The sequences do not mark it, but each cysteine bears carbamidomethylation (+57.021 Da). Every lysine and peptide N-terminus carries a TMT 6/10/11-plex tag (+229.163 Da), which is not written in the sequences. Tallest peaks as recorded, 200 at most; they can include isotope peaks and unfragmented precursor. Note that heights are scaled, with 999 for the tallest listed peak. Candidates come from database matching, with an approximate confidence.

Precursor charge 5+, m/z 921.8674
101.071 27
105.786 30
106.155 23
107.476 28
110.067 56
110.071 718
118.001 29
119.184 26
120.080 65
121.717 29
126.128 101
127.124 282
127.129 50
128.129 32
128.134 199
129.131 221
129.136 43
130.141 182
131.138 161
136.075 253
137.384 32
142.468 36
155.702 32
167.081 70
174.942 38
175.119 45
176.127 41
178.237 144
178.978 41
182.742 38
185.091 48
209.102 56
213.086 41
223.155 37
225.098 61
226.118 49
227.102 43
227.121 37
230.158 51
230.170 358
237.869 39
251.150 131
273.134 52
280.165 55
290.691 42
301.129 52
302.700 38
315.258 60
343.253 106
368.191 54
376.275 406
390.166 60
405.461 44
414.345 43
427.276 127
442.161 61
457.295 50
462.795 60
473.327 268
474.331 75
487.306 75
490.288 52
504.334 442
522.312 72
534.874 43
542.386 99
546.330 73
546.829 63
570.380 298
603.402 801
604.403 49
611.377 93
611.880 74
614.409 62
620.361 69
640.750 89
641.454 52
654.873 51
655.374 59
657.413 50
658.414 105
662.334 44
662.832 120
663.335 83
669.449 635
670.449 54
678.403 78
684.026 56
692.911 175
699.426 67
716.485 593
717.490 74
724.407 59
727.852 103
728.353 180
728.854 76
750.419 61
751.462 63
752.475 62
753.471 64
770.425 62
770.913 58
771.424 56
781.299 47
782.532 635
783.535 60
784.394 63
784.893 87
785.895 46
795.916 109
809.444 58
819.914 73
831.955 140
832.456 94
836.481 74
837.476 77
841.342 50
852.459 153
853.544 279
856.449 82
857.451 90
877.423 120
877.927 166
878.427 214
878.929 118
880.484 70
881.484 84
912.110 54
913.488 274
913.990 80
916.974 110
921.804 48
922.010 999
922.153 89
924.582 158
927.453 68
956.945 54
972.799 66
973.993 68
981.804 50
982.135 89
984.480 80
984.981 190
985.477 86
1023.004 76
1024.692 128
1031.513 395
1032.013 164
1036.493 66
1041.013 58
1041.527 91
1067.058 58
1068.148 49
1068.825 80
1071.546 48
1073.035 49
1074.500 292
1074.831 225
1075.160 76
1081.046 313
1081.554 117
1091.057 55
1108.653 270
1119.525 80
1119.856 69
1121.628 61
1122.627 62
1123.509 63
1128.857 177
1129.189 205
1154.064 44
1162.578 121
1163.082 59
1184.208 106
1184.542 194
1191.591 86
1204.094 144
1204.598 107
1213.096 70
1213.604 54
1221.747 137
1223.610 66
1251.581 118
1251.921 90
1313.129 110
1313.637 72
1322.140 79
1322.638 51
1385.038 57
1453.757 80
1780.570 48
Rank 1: LGGIVLPNDGQCHLENDVYTMSHYYDYPSIAHLVQK
Probability correct: 0.99
Modified residues: only the fixed ones
Calculated monoisotopic mass: 4604.2874 Da
Source protein: Integrin beta-1 (ITGB1, P53713)
Residues: 290-325
Taxon: Felis catus
Measured neutral mass: 4604.301 Da
Order not fixed by the main ion series: P7-D9, G10-C12, P28-I30
Marked peaks: 101.07 imm(Q), 110.07 imm(H), 126.13 tag reporter, 127.12 tag reporter, 127.13 tag reporter, 128.13 tag reporter, 128.13 tag reporter, 129.13 tag reporter, 129.14 tag reporter, 130.14 tag reporter, 131.14 tag reporter, 136.08 imm(Y), 167.08 PS-H2O internal, 185.09 PS internal, 209.10 AH internal, 223.16 HL-CO internal, 225.10 SH internal, 230.17 intact tag, 251.15 HL internal, 273.13 HY-CO internal, 301.13 HY internal, 315.26 a1, 343.25 b1, 376.28 y1, 427.28 y5 2+, 442.16 YYD internal, 457.30 b3, 462.80 y6 2+, 487.31 y2-NH3, 504.33 y2, 542.39 a4, 570.38 b4, 603.40 y3, 604.40 y3 isotope, 611.38 y9 2+, 611.88 y9 2+ isotope, 641.45 a5, 669.45 b5, 670.45 b5 isotope, 684.03 y15 3+, 692.91 y10 2+, 716.49 y4, 717.49 y4 isotope, 750.42 y11 2+, 782.53 b6, 783.54 b6 isotope, 795.92 b13 2+, 831.96 y12 2+, 832.46 y12 2+ isotope, 852.46 b14 2+, 853.54 y5, 913.49 y13 2+, 913.99 y13 2+ isotope, 916.97 b15 2+, 924.58 y6, 927.45 b23 3+, 973.99 b16 2+, 981.80 b24 3+, 982.14 b24 3+ isotope, 1023.00 b17-NH3 2+, 1031.51 b17 2+, 1032.01 b17 2+ isotope, 1074.50 b26 3+, 1074.83 b26 3+ isotope, 1075.16 b26 3+ 2nd isotope, 1081.05 b18 2+, 1081.55 b18 2+ isotope, 1091.06 y16 2+, 1108.65 b9, 1128.86 b27 3+, 1129.19 b27 3+ isotope, 1154.06 b19-NH3 2+, 1162.58 b19 2+, 1163.08 b19 2+ isotope, 1204.09 b20-H2O 2+, 1204.60 b20-H2O 2+ isotope, 1213.10 b20 2+, 1213.60 b20 2+ isotope, 1221.75 y9, 1251.58 b31 3+, 1251.92 b31 3+ isotope, 1313.13 b22-H2O 2+, 1313.64 b22-H2O 2+ isotope, 1322.14 b22 2+, 1322.64 b22 2+ isotope, 1453.76 b12

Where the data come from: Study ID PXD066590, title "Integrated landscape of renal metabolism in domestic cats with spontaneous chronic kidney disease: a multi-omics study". The material is from Felis catus. Recorded for this sample: material: kidney cortex. The peptides come from proteins digested with trypsin. Instrument: Orbitrap Fusion Lumos.